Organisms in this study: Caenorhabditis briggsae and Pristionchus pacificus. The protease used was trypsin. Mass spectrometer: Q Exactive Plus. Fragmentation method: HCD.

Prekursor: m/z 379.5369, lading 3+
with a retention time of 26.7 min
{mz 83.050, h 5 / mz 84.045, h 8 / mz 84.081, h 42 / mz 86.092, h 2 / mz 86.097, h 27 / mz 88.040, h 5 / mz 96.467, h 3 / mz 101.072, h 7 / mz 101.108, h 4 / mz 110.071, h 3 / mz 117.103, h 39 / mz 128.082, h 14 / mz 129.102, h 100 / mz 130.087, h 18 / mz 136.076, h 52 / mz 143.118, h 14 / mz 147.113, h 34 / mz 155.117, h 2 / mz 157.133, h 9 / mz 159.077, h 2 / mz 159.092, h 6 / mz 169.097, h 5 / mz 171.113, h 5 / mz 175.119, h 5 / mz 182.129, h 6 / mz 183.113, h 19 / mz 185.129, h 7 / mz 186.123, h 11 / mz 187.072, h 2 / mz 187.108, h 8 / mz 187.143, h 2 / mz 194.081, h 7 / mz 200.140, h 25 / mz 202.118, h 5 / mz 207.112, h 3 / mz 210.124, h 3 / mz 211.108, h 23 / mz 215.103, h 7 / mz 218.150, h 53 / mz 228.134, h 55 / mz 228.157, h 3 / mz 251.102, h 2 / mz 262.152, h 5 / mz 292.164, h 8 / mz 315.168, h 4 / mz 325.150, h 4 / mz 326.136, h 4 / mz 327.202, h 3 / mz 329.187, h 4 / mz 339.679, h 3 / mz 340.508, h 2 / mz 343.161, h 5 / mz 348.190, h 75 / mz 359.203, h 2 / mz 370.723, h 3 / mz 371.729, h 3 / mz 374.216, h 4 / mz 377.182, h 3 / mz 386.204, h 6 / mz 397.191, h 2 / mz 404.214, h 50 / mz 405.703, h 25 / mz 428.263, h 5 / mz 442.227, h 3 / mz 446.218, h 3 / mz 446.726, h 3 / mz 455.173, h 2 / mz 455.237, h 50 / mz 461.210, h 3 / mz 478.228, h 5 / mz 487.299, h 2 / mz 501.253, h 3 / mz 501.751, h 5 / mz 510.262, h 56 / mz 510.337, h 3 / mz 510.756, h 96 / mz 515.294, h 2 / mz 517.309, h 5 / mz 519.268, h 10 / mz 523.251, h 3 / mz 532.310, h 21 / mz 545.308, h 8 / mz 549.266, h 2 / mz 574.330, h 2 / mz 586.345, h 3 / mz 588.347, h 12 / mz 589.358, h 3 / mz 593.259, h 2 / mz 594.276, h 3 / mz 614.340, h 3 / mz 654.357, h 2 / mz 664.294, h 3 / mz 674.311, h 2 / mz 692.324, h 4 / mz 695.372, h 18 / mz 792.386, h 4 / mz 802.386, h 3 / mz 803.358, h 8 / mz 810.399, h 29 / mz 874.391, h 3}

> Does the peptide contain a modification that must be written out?
None to report.

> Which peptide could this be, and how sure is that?
VQVDYKGEAK (99%)

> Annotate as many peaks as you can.
imm. E-H2O at 84.045, imm. K-NH3 at 84.081, imm. D at 88.040, imm. Q at 101.072, imm. K at 101.108, y1-H2O at 129.102, y1-NH3 at 130.087, imm. Y at 136.076, y1 at 147.113, internal GE-CO at 159.077, internal KG at 186.123, internal GE at 187.072, internal VD-CO at 187.108, a2 at 200.140, b2-H2O at 210.124, b2-NH3 at 211.108, internal VD at 215.103, y2 at 218.150, b2 at 228.134, internal YK at 292.164, internal KGE at 315.168, b3 at 327.202, y6-NH3++ at 339.679, internal QVD at 343.161, y6++ at 348.190, y4-H2O at 386.204, y7-NH3++ at 397.191, y4 at 404.214, y7++ at 405.703, b4 at 442.227, y8-NH3++ at 446.726, y8++ at 455.237, internal YKGE at 478.228, y9-H2O++ at 510.262, y9-NH3++ at 510.756, y9++ at 519.268, y5 at 532.310, y6 at 695.372, y7-H2O at 792.386, y7 at 810.399

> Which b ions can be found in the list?
b2, b3 and b4.

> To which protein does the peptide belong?
Uncharacterized protein (WBGene00304912, A0A8R1Z8F5, Pristionchus pacificus), residues 104 to 113.